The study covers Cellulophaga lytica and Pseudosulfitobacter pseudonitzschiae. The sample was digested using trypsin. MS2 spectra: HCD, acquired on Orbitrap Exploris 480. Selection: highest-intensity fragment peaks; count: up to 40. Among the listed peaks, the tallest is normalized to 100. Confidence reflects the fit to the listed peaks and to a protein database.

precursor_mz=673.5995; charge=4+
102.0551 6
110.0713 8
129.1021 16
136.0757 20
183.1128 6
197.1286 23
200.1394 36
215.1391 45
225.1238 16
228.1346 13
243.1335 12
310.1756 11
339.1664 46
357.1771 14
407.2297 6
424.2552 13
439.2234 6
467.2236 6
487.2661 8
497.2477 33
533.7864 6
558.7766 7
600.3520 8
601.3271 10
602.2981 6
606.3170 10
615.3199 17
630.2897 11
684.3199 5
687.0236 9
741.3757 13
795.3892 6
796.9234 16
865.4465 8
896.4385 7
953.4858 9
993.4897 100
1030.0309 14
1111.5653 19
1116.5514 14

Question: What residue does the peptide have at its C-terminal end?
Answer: Lysine, i.e. K.

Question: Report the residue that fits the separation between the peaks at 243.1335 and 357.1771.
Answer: The spacing of 114.0436 matches asparagine (N), whose residue mass is 114.0429.

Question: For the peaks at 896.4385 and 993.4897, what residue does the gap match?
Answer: That is a gap of 97.0512, so it matches proline (P) (residue mass 97.0528).

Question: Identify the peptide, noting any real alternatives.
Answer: ELNIYSEIHPFNKIPTNLEEYK
Probability correct: 99%
Could also be: none

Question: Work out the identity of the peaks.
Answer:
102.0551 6 a1
110.0713 8 Imm-H
129.1021 16 y1-H2O
136.0757 20 Imm-Y
183.1128 6 ?
197.1286 23 ?
200.1394 36 internal LN-CO
215.1391 45 a2
225.1238 16 b2-H2O
228.1346 13 internal LN
243.1335 12 b2
310.1756 11 y2
339.1664 46 b3-H2O
357.1771 14 b3
407.2297 6 ?
424.2552 13 ?
439.2234 6 y3
467.2236 6 internal SEIH
487.2661 8 internal PFNK
497.2477 33 y8++
533.7864 6 ?
558.7766 7 ?
600.3520 8 internal PFNKI
601.3271 10 ?
602.2981 6 ?
606.3170 10 ?
615.3199 17 b5-H2O
630.2897 11 ?
684.3199 5 internal PTNLEE
687.0236 9 y17+++
741.3757 13 y18+++
795.3892 6 y6
796.9234 16 y13++
865.4465 8 y14++
896.4385 7 y7
953.4858 9 ?
993.4897 100 y8
1030.0309 14 y17++
1111.5653 19 y18++
1116.5514 14 ?